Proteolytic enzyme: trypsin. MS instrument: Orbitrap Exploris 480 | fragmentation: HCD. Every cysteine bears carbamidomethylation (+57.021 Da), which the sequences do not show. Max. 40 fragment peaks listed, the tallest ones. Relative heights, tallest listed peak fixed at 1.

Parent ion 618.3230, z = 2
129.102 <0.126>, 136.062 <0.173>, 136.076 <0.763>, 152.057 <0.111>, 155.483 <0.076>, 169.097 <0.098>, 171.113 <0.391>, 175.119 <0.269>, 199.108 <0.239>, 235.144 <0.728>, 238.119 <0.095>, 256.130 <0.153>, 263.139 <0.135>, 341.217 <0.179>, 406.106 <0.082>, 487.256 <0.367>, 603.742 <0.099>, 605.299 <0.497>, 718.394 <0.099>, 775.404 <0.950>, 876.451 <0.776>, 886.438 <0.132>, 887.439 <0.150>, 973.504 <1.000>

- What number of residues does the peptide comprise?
  Number of residues: 11.

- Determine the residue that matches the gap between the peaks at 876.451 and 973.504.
  Gap of 97.053 observed, consistent with residue mass 97.053 for proline (P).

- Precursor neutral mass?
  The expression (m/z − 1.00728) × 2 evaluates to 1234.631 Da.

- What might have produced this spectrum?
  YVPTGISQSQR, very strong, 99%

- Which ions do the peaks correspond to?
  136.076 imm(Y), 171.113 int(GI), 175.119 y1, 199.108 int(PT), 235.144 a2, 238.119 int(PTG-H2O), 256.130 int(PTG), 263.139 b2, 487.256 y9^2+, 605.299 y5, 775.404 y7, 876.451 y8, 973.504 y9

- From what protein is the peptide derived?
  SDR family oxidoreductase (Rmet_1846, Q1LMA1), residues 195 to 205.

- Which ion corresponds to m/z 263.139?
  Ion b2 is the peak at m/z 263.139: the first 2 residues (YV), charge 1+.

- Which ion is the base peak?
  The ion y9 gives the peak at m/z 973.504; it corresponds to the last 9 residues (PTGISQSQR), charge 1+.

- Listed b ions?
  b2.